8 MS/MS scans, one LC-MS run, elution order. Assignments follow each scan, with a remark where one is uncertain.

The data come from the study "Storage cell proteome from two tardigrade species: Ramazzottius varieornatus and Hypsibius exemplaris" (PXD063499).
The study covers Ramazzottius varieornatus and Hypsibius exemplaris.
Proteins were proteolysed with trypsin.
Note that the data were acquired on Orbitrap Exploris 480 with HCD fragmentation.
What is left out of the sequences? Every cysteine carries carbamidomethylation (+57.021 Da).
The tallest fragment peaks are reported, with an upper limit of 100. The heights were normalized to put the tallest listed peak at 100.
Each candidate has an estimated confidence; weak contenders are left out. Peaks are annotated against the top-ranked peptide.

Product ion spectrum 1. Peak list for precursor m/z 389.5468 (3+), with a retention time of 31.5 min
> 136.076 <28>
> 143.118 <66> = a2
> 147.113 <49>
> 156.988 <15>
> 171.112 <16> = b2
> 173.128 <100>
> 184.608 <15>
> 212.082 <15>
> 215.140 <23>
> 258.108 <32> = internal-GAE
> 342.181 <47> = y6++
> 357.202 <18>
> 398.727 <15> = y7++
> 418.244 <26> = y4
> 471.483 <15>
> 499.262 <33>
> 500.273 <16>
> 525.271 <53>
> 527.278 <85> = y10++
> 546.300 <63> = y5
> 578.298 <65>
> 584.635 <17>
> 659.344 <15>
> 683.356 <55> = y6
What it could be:
- LGAELHQATAR, high
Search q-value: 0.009
Residues the ladder does not order: A3-E4, A8-R11

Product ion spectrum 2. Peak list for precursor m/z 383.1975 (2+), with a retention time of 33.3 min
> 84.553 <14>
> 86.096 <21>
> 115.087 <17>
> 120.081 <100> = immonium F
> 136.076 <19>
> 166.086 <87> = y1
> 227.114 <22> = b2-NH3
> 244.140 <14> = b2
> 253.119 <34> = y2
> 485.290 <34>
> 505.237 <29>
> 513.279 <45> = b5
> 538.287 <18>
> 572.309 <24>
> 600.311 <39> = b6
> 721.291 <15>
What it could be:
- SRPTASF, moderate

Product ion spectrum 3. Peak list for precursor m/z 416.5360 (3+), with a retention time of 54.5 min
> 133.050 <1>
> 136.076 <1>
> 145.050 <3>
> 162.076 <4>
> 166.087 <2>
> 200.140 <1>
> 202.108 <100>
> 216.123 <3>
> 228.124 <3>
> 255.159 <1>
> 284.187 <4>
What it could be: none found

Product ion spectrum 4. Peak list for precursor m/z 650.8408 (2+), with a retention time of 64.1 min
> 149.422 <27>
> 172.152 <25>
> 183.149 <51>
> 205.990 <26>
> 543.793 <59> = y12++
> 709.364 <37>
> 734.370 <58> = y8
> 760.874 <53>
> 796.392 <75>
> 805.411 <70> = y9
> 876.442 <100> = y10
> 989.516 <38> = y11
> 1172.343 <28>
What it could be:
- VDPLAAAATADGTK, high
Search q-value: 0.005
Residues the ladder does not order: V1-D2, A7-K14

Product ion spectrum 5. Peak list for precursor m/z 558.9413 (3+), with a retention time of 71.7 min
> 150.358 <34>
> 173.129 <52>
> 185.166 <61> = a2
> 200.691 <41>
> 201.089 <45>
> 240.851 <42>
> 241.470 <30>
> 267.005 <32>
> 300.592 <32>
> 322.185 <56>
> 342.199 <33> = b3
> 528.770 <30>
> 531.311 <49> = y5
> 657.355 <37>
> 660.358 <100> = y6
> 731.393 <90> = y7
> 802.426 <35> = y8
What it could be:
- VIEESDEAAAEALAEK, high
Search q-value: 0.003
Residues the ladder does not order: V1-E3, E4-A8, A12-K16

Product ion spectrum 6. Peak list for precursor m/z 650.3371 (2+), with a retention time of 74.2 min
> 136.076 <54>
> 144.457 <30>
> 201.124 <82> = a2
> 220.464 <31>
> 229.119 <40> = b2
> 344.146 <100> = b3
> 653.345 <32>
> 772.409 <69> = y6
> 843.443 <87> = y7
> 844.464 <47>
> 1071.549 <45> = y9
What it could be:
- DLDLAQNLQNR, high
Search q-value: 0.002
Residues the ladder does not order: D1-L2, Q6-R11

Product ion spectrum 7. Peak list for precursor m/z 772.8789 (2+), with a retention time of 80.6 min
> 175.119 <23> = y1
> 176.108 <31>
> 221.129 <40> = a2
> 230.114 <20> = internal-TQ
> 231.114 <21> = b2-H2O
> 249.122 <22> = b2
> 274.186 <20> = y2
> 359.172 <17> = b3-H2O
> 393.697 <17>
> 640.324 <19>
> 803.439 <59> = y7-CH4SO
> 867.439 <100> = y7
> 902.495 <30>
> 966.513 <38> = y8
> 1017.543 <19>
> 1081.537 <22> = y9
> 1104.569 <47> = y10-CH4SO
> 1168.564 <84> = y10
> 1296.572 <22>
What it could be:
- FTQSDVGEM[Oxidation]FIVR, very high
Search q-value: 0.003
Residues the ladder does not order: F1-T2, G7-I11

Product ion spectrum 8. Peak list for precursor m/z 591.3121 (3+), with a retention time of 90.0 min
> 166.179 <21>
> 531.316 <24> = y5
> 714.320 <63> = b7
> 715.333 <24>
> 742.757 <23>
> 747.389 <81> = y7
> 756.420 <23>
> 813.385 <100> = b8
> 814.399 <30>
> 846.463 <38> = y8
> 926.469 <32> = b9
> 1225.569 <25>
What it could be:
- SGHIGDFVIVSEEAIAK, high
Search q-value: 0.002
Residues the ladder does not order: S1-F7, S11-E12, E13-K17